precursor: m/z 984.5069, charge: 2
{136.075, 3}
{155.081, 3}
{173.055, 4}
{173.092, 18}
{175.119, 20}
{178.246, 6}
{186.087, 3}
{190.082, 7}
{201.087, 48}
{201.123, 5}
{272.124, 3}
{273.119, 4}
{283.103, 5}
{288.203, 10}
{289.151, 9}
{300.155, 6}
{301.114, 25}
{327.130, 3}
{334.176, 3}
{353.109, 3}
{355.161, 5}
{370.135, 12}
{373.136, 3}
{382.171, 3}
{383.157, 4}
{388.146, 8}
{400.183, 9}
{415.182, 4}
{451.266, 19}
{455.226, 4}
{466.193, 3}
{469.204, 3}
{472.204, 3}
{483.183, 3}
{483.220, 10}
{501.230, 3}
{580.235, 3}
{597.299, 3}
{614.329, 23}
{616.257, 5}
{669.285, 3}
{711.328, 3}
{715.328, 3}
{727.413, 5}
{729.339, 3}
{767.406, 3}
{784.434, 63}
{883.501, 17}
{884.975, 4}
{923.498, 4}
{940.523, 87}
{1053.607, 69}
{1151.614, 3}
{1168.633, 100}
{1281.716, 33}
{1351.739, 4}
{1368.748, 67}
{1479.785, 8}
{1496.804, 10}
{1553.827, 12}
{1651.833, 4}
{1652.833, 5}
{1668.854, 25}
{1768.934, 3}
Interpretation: AEVN[+0.9840]GQSIDLGVGLYYIR
Confidence: confident, 99%
Molecular formula: C88H138N22O29
Theoretical neutral mass: 1967.0000 Da
Matched intensity: 87%
Backbone bonds with an ion: 16 of 17
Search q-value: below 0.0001
Observed mass: 1966.999 Da
Annotation:
mz,ion
136.08,Y immonium
173.06,int(N[+0.9840]G)
173.09,a2+
175.12,y1+
186.09,int(GQ)
201.09,b2+
201.12,int(SI)
272.12,int(VN[+0.9840]G)
273.12,int(GQS)
288.20,y2+
300.16,b3+
301.11,int(N[+0.9840]GQ)
334.18,int(GLY)
388.15,int(N[+0.9840]GQS)
400.18,int(VN[+0.9840]GQ)
415.18,b4+
451.27,y3+
472.20,b5+
597.30,y4-NH3+
614.33,y4+
669.29,b7-H2O+
727.41,y5+
767.41,y6-NH3+
784.43,y6+
883.50,y7+
923.50,y8-NH3+
940.52,y8+
1053.61,y9+
1151.61,y10-NH3+
1168.63,y10+
1281.72,y11+
1368.75,y12+
1479.79,y13-NH3+
1496.80,y13+
1553.83,y14+
1651.83,y15-NH3+
1652.83,y15-NH3+ iso1
1668.85,y15+

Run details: Material from Prevotella intermedia ATCC 25611 = DSM 20706 was analysed. Conditions of this sample: strain: ATCC 25611. Proteolysis was carried out with trypsin. The spectra were recorded on Orbitrap Fusion Lumos.